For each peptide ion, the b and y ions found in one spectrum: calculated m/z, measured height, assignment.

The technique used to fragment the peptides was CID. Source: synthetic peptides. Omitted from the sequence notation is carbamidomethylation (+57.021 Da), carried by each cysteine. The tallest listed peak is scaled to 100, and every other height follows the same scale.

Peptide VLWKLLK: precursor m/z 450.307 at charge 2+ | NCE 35
147.11 6 y1
213.16 21 b2
260.20 5 y2
344.23 18 y5++
373.28 10 y3
377.25 1 b6++
399.24 4 b3
400.77 21 y6++
501.38 11 y4
527.33 2 b4
640.42 6 b5
687.46 100 y5
753.50 14 b6
800.54 7 y6

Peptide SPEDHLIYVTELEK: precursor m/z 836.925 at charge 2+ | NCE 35
276.16 2 y2
314.13 2 b3
389.24 11 y3
429.16 13 b4
518.28 8 y4
566.22 14 b5
578.29 2 b10++
619.33 22 y5
622.85 22 y10++
642.81 7 b11++
679.30 45 b6
680.36 26 y11++
699.35 3 b12++
718.40 22 y6
744.88 16 y12++
763.87 8 b13++
792.39 59 b7
793.41 23 y13++
881.46 100 y7
955.45 24 b8
994.55 94 y8
1054.52 32 b9
1107.63 58 y9
1155.57 8 b10
1244.69 32 y10
1284.61 13 b11
1359.72 20 y11
1397.69 15 b12
1488.76 10 y12
1526.74 19 b13

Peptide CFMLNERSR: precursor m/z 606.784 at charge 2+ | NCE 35
175.12 7 y1
262.15 33 y2
308.11 67 b2
331.17 4 y5++
387.71 19 y6++
418.25 63 y3
439.15 100 b3
453.23 22 y7++
476.21 7 b7++
519.73 7 b8++
526.77 15 y8++
547.29 11 y4
552.23 33 b4
661.34 15 y5
666.27 7 b5
774.42 19 y6
795.32 15 b6
905.46 19 y7
951.42 19 b7
1038.45 30 b8

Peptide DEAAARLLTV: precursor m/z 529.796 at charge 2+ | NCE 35
219.13 52 y2
245.08 14 b2
316.11 13 b3
332.22 4 y3
387.15 11 b4
407.76 3 y8++
420.73 8 b8++
445.30 5 y4
458.19 9 b5
471.26 87 b9++
472.28 2 y9++
601.40 11 y5
614.29 10 b6
672.44 18 y6
727.37 12 b7
743.48 12 y7
814.51 15 y8
840.46 100 b8
941.51 10 b9

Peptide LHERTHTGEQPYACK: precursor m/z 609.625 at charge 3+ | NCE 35
251.15 26 b2
271.13 3 y4++
307.14 13 y2
319.65 5 y5++
378.18 13 y3
380.19 8 b3
387.70 13 b6++
438.23 18 b7++
466.74 5 b8++
527.24 13 y9++
531.26 28 b9++
536.29 3 b4
541.24 10 y4
595.77 90 y10++
637.34 5 b5
638.30 79 y5
643.82 5 b11++
646.29 3 y11++
724.34 23 y12++
725.35 18 b12++
760.87 33 b13++
766.36 33 y6
788.86 100 y13++
840.88 31 b14++
857.39 8 y14++
895.40 5 y7
952.42 23 y8
1053.47 13 y9
1061.51 5 b9
1189.57 5 b10

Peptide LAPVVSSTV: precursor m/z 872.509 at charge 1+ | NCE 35
381.25 7 b4
480.32 28 b5
492.27 16 y5
567.35 20 b6
591.33 2 y6
654.38 16 b7
688.39 100 y7
755.43 45 b8
759.42 1 y8

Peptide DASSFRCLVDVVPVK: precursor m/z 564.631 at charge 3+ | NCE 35
187.07 5 b2
246.18 1 y2
274.10 2 b3
328.70 2 y6++
343.23 10 y3
361.14 2 b4
378.24 5 y7++
412.67 2 b7++
434.78 2 y8++
442.30 13 y4
469.21 34 b8++
508.20 6 b5
514.79 2 y9++
518.75 100 b9++
541.37 14 y5
576.26 8 b10++
592.84 8 y10++
625.80 18 b11++
656.40 91 y6
664.30 3 b6
666.38 23 y11++
675.33 11 b12++
709.89 32 y12++
723.86 2 b13++
753.41 97 y13++
755.47 29 y7
773.39 5 b14++
788.93 3 y14++
824.34 3 b7
868.55 2 y8
937.42 9 b8
1036.49 2 b9

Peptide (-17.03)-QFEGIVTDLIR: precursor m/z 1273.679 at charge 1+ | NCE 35
388.15 2 b3
401.29 53 y3
445.17 30 b4
516.31 7 y4
558.26 44 b5
617.36 4 y5
657.32 23 b6
716.43 5 y6
758.37 7 b7
829.51 4 y7
873.40 4 b8
886.54 100 y8
986.48 4 b9
1015.58 9 y9

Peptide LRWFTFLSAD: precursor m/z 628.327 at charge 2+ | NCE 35
205.08 11 y2
270.19 12 b2
292.11 25 y3
352.70 6 b5++
405.20 17 y4
426.23 32 b6++
456.27 48 b3
482.77 8 b7++
526.29 32 b8++
552.27 86 y5
561.81 100 b9++
571.79 46 y9++
603.34 31 b4
653.31 12 y6
704.39 26 b5
800.38 9 y7
851.46 38 b6
964.54 95 b7
986.46 9 y8
1051.57 46 b8
1122.61 3 b9
1142.56 3 y9

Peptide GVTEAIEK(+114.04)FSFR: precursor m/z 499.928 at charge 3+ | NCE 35
157.10 6 b2
175.12 2 y1
205.11 1 y3++
258.14 4 b3
278.65 1 y4++
322.19 7 y2
387.19 8 b4
399.72 25 y5++
409.22 24 y3
458.22 7 b5
464.24 14 y6++
471.75 15 b8++
520.78 13 y7++
545.28 9 b9++
556.29 37 y4
571.31 7 b6
588.80 6 b10++
620.82 16 y9++
662.33 7 b11++
671.34 100 y10++
700.35 5 b7
720.88 5 y11++
798.43 1 y5

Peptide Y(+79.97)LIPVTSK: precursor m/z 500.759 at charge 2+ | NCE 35
335.19 3 y3
357.12 21 b2
470.21 45 b3
531.31 100 y5
644.40 13 y6
666.33 1 b5

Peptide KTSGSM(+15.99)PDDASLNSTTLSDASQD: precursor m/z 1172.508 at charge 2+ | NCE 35
349.14 4 y3
420.17 8 y4
461.24 2 b5
535.20 8 y5
603.77 4 b12++
608.27 27 b6
622.23 49 y6
660.79 1 b13++
704.31 2 b14++
735.32 18 y7
754.83 2 b15++
805.35 2 b16++
820.35 17 b8
836.36 27 y8
861.90 4 b17++
905.41 2 b18++
935.38 41 b9
937.41 17 y9
962.93 14 b19++
998.44 22 b20++
1006.41 60 b10
1024.44 23 y10
1041.96 21 b21++
1093.45 37 b11
1105.99 47 b22++
1138.49 56 y11
1206.53 64 b12
1251.57 21 y12
1320.57 45 b13
1338.60 30 y13
1407.61 21 b14
1409.64 18 y14
1508.65 47 b15
1524.67 10 y15
1609.70 29 b16
1722.79 100 b17
1736.75 49 y17
1809.82 17 b18
1883.78 4 y18
1924.84 12 b19
1970.81 3 y19
1995.88 13 b20

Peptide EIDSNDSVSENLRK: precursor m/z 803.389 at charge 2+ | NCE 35
303.21 4 y2
416.30 5 y3
445.19 1 b4
466.76 9 y8++
524.28 4 y9++
530.34 24 y4
559.24 2 b5
581.30 4 y10++
624.81 100 y11++
659.38 14 y5
674.26 13 b6
682.33 48 y12++
730.34 8 b13++
738.87 21 y13++
746.42 73 y6
761.29 3 b7
845.48 17 y7
860.36 3 b8
932.52 66 y8
1047.54 18 y9
1076.44 2 b10
1161.59 8 y10
1248.62 7 y11
1303.56 1 b12
1363.64 10 y12
1459.67 6 b13

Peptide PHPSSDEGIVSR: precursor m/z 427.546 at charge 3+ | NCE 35
175.12 2 y1
181.11 4 y3++
235.12 4 b2
237.66 5 y4++
262.15 18 y2
266.17 7 y5++
311.14 9 b6++
330.69 2 y6++
361.22 100 y3
375.66 31 b7++
388.20 1 y7++
404.17 14 b8++
460.71 67 b9++
474.30 8 y4
475.23 2 y9++
506.24 2 b5
510.24 8 b10++
523.76 6 y10++
531.32 19 y5
553.76 3 b11++
621.26 4 b6
660.37 2 y6
750.31 7 b7
807.33 23 b8
920.41 3 b9